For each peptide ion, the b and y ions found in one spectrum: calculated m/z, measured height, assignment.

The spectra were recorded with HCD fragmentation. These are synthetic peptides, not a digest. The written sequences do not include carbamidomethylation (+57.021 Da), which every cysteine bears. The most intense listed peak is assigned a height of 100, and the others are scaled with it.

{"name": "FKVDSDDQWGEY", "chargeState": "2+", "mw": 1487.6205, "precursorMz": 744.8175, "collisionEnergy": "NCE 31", "data": {"182.081": [100, "y1"], "276.171": [28, "b2"], "311.124": [7, "y2"], "368.145": [8, "y3"], "375.239": [14, "b3"], "404.180": [2, "b7++"], "468.209": [2, "b8++"], "490.266": [14, "b4"], "554.225": [8, "y4"], "577.298": [3, "b5"], "589.759": [7, "b10++"], "654.281": [1, "b11++"], "692.325": [12, "b6"], "807.352": [14, "b7"], "935.411": [32, "b8"], "1121.490": [17, "b9"], "1178.511": [15, "b10"], "1307.554": [11, "b11"]}}

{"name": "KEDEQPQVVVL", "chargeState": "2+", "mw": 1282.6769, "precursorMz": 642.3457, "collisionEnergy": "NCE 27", "data": {"132.102": [7, "y1"], "231.170": [47, "y2"], "330.239": [4, "y3"], "373.172": [3, "b3"], "428.196": [39, "b7++"], "477.730": [76, "b8++"], "502.214": [3, "b4"], "527.264": [38, "b9++"], "576.798": [9, "b10++"], "630.273": [25, "b5"], "654.419": [10, "y6"], "727.326": [2, "b6"], "855.384": [31, "b7"], "954.453": [81, "b8"], "1053.521": [100, "b9"], "1152.589": [12, "b10"]}}

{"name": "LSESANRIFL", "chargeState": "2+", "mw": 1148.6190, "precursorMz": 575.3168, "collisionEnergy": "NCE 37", "data": {"132.102": [16, "y1"], "201.123": [49, "b2"], "279.170": [20, "y2"], "379.693": [3, "b7++"], "548.355": [8, "y4"], "662.398": [23, "y5"], "733.436": [35, "y6"], "758.379": [39, "b7"], "820.468": [100, "y7"], "871.463": [13, "b8"], "949.510": [72, "y8"], "1018.532": [16, "b9"], "1036.542": [98, "y9"]}}

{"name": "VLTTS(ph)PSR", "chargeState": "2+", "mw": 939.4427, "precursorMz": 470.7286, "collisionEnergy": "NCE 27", "data": {"175.119": [5, "y1"], "213.160": [74, "b2"], "314.207": [12, "b3"], "364.652": [4, "y6++"], "421.194": [2, "y7++"], "526.202": [14, "y4"], "627.250": [21, "y5"], "728.297": [100, "y6"], "841.382": [10, "y7"]}}

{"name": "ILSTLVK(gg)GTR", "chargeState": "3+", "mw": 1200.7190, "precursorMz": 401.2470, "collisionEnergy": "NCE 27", "data": {"175.119": [8, "y1"], "227.175": [30, "b2"], "276.167": [7, "y2"], "288.167": [13, "y4++"], "314.207": [4, "b3"], "333.188": [81, "y3"], "337.701": [22, "y5++"], "394.243": [26, "y6++"], "415.255": [11, "b4"], "444.767": [11, "y7++"], "488.283": [20, "y8++"], "514.311": [2, "b9++"], "528.339": [4, "b5"], "544.825": [8, "y9++"], "575.326": [100, "y4"], "674.394": [76, "y5"], "787.478": [52, "y6"], "888.526": [12, "y7"], "975.558": [10, "y8"]}}

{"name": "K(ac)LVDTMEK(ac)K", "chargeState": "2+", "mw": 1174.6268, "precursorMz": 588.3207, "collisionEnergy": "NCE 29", "data": {"147.113": [23, "y1"], "284.197": [41, "b2"], "317.218": [23, "y2"], "383.265": [17, "b3"], "446.261": [7, "y3"], "498.292": [3, "b4"], "577.301": [8, "y4"], "678.349": [25, "y5"], "793.376": [45, "y6"], "859.423": [2, "b7"], "892.444": [100, "y7"], "1005.529": [23, "y8"]}}

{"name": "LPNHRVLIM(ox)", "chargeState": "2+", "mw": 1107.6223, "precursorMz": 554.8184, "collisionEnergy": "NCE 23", "data": {"166.053": [26, "y1"], "211.144": [6, "b2"], "279.137": [13, "y2"], "325.187": [3, "b3"], "392.221": [2, "y3"], "392.729": [2, "y6++"], "415.753": [11, "b7++"], "449.750": [26, "y7++"], "462.246": [4, "b4"], "472.295": [43, "b8++"], "491.290": [3, "y4"], "498.276": [100, "y8++"], "618.347": [3, "b5"], "647.391": [7, "y5"], "717.415": [4, "b6"], "784.450": [9, "y6"], "830.500": [13, "b7"], "898.493": [14, "y7"], "943.584": [11, "b8"], "995.545": [3, "y8"]}}

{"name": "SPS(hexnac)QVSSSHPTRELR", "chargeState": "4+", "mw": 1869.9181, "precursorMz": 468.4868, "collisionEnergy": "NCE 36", "data": {"175.119": [32, "y1"], "185.092": [59, "b2"], "288.203": [52, "y2"], "386.227": [8, "y6++"], "454.757": [5, "y7++"], "498.273": [5, "y8++"], "541.789": [27, "y9++"], "585.305": [98, "y10++"], "634.839": [100, "y11++"], "698.868": [37, "y12++"], "771.447": [7, "y6"]}}